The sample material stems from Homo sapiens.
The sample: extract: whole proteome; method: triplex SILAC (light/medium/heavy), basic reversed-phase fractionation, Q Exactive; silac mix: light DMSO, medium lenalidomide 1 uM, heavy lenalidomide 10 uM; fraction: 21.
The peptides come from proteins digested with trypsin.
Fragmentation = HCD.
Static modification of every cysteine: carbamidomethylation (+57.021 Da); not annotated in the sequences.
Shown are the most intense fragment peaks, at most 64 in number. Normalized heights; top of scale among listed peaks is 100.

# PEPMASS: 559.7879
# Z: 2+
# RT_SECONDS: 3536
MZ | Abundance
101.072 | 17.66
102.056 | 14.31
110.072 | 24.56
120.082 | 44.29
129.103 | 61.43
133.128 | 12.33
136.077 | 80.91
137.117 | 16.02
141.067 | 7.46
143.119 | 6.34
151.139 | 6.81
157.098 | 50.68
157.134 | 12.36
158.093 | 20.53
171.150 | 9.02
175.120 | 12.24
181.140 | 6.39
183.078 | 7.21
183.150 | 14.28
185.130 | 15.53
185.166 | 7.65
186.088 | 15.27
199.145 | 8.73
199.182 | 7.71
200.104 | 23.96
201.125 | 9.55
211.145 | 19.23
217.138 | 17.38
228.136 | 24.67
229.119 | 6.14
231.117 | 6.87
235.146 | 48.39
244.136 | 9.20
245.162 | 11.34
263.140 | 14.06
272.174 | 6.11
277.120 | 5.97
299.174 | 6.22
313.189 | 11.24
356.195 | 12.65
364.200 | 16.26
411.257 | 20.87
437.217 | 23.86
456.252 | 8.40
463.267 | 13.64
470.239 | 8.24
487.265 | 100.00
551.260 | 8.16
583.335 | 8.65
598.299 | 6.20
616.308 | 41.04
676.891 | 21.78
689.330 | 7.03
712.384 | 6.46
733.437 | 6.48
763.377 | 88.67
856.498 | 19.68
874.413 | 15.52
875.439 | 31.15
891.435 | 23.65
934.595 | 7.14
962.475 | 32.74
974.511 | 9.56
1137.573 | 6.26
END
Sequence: (carb)-LAQFEPSQR, 0.99
Modified residues: carbamylation on the N-terminus
Molecular formula: C48H75N15O16
Share of listed intensity explained: 51%
Bonds covered: 6 of 8
Observed mass: 1117.561 Da
Peak labels:
y4: 487.265
y6: 763.377
a1: 129.103
b1: 157.098
F immonium: 120.082
y5: 616.308
y8: 962.475
b2: 228.136
int(AQ): 200.104
y7-H2O++: 437.217
y7: 891.435
y1-NH3: 158.093
Q immonium: 101.072
y7-NH3: 874.413
E immonium: 102.056
b3: 356.195
y1: 175.120
y4++: 244.136
y4-NH3: 470.239
y5-H2O: 598.299
int(FE): 277.120